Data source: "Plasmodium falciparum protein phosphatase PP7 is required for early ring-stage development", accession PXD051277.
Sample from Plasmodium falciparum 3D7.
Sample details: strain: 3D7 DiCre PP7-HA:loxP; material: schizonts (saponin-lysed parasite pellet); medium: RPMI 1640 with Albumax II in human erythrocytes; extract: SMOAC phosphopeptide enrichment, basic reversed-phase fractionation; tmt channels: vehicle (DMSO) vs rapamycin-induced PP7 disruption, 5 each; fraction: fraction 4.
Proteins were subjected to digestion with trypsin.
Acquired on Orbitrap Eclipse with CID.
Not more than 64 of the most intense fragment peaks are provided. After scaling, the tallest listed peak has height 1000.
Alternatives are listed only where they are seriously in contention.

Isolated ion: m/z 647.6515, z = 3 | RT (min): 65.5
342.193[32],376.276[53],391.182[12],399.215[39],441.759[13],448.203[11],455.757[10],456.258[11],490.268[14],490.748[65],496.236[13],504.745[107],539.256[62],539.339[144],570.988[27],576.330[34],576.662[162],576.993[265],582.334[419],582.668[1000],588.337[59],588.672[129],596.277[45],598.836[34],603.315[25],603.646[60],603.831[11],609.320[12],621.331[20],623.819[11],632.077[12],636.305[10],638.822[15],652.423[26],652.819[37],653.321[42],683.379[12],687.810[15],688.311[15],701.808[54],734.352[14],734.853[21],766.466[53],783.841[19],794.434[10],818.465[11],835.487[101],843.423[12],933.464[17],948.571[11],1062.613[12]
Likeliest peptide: [+229.1629]-NRNS[+79.9663]NIS[+79.9663]NLYK[+229.1629]
Reliability: 99%
Precursor error: +0.1 ppm; Matched intensity: 28%; Protein: Protein CINCH (PF3D7_0407800, Q9U0K8); Observed mass: 1939.933 Da
Explained peaks: b4-H3PO4^2 (342.193); y1 (376.276); b4^2 (391.182); b5-H3PO4^2 (399.215); b5^2 (448.203); b6-H3PO4^2 (455.757); b6-H3PO4^2 isotope (456.258); b6-NH3^2 (496.236); b6^2 (504.745); b7-H3PO4^2 (539.256); y2 (539.339); b8-H3PO4^2 (596.277); y3 (652.423); b9-H3PO4^2 (652.819); b9-H3PO4^2 isotope (653.321); b4-H3PO4 (683.379); b9^2 (701.808); b10-H3PO4^2 (734.352); b10-H3PO4^2 isotope (734.853); y4 (766.466); y5-H3PO4 (835.487); y5 (933.464); y6-H3PO4 (948.571); y7-H3PO4 (1062.613)